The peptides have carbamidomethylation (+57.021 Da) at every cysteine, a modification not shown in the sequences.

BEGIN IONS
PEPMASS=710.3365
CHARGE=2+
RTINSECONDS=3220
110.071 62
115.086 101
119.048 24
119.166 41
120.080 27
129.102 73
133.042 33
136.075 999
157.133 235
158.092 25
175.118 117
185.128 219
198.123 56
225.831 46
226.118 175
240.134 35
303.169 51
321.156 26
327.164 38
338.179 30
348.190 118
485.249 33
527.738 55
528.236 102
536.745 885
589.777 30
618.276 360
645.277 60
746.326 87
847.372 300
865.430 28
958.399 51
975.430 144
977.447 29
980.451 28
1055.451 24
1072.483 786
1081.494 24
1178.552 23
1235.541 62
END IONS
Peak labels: 120.080 -> immonium F; 133.042 -> immonium C(cam); 136.075 -> immonium Y; 157.133 -> a2; 158.092 -> y1-NH3; 175.118 -> y1; 185.128 -> b2; 198.123 -> int PQ-CO; 226.118 -> int PQ; 321.156 -> y2-NH3; 327.164 -> int PQT; 338.179 -> y2; 348.190 -> b3; 485.249 -> y3; 527.738 -> y8-H2O++; 528.236 -> y8-NH3++; 536.745 -> y8++; 618.276 -> y9++; 645.277 -> y4; 746.326 -> y5; 847.372 -> y6; 958.399 -> y7-NH3; 975.430 -> y7; 1055.451 -> y8-NH3; 1072.483 -> y8; 1235.541 -> y9
Leading candidate: ALYPQTTCFYR 99%
Mods: only the fixed ones | Chemical formula: C65H94N16O18S | Precursor mass error: -4.8 ppm | Bond coverage: 9 of 10 | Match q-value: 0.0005 | From protein: SAGA-associated factor 29 (SGF29, Q96ES7) | Protein positions: 236-246 | Species: Homo sapiens | Specificity: one end was not made by the enzyme | Residues the ladder does not order: A1-L2

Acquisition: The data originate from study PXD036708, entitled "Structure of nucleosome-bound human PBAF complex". The sample was sourced from Homo sapiens. The sample: strain: Expi293F; material: purified recombinant PBAF complex bound to acetylated nucleosome; treatment: DSS cross-linking with ADP-BeF3. The protease here was trypsin. The mass spectrometer used was Q Exactive, with HCD as the fragmentation method.